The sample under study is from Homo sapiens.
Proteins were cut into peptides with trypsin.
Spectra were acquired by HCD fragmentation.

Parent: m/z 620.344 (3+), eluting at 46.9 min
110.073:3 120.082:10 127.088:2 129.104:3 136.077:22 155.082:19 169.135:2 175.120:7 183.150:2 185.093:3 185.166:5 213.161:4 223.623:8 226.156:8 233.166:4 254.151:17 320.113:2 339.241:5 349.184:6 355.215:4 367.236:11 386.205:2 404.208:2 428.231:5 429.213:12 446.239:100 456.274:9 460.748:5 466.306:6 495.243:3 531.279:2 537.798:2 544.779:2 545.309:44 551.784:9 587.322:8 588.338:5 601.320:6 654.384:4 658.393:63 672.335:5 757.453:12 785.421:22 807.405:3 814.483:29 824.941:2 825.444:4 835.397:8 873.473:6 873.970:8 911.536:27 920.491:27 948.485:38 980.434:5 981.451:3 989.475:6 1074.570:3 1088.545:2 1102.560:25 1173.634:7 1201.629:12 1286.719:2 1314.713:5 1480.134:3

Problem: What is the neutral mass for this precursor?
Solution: Using (m/z − 1.00728) × 3, the mass is 1858.010 Da.

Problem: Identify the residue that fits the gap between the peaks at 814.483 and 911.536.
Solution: The match is proline (P): gap 97.053, residue mass 97.053.

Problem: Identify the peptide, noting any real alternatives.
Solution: LPVRMGMYPGVLVPSSR [99%]

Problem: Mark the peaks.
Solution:
  127.09 internal PG-CO
  136.08 immonium Y
  155.08 internal PG
  175.12 y1
  183.15 a2
  185.09 internal PS
  185.17 internal VL-CO
  213.16 internal VL
  223.62 y4^2
  254.15 internal PGV
  320.11 internal MGM
  349.18 y3
  367.24 internal PGVL
  428.23 y4-H2O
  429.21 y4-NH3
  446.24 y4
  456.27 y9^2
  466.31 internal PGVLV
  545.31 y5
  551.78 b10^2
  601.32 b11^2
  654.38 b6
  658.39 y6
  672.34 internal PVRMGM
  785.42 b7
  814.48 y8
  824.94 y15^2
  825.44 y15^2+i
  873.47 y16^2
  873.97 y16^2+i
  911.54 y9
  920.49 a8
  948.49 b8
  1074.57 a10
  1102.56 b10
  1173.63 a11
  1201.63 b11
  1286.72 a12
  1314.71 b12